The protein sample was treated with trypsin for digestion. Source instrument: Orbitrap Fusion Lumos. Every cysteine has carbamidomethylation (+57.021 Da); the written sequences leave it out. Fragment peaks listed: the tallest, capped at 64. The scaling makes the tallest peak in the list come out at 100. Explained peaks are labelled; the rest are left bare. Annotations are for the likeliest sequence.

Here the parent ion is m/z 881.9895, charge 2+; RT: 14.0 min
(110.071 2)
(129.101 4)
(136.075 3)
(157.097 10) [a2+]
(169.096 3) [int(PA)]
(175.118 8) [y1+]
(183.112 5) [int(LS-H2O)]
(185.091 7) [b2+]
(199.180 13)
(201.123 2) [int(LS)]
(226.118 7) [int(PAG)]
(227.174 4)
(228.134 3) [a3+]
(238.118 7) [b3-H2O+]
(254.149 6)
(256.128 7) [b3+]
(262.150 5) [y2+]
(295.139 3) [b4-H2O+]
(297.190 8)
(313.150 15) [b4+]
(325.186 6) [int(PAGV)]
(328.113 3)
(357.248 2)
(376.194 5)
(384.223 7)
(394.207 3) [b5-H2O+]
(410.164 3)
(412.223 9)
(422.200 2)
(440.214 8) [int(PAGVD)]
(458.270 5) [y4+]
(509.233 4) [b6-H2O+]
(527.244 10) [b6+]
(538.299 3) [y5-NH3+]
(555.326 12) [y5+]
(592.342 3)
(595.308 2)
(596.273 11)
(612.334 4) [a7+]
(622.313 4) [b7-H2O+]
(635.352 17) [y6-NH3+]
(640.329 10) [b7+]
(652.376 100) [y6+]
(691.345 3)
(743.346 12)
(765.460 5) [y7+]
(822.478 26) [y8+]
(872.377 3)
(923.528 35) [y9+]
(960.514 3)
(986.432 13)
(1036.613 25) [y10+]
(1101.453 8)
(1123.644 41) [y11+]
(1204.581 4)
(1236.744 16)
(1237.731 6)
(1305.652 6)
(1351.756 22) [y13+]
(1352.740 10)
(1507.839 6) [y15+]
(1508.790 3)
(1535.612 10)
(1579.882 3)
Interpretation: SPAGVDLSLTGLPPPVSR
Match probability: 99%
Theoretical neutral mass: 1761.9625 Da
Precursor mass error: +1.1 ppm
Explained intensity: 69%
Bonds covered: 15 of 17
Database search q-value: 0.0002
Observed mass: 1761.964 Da
Residues whose order the peaks leave open: S1-P2, P15-V16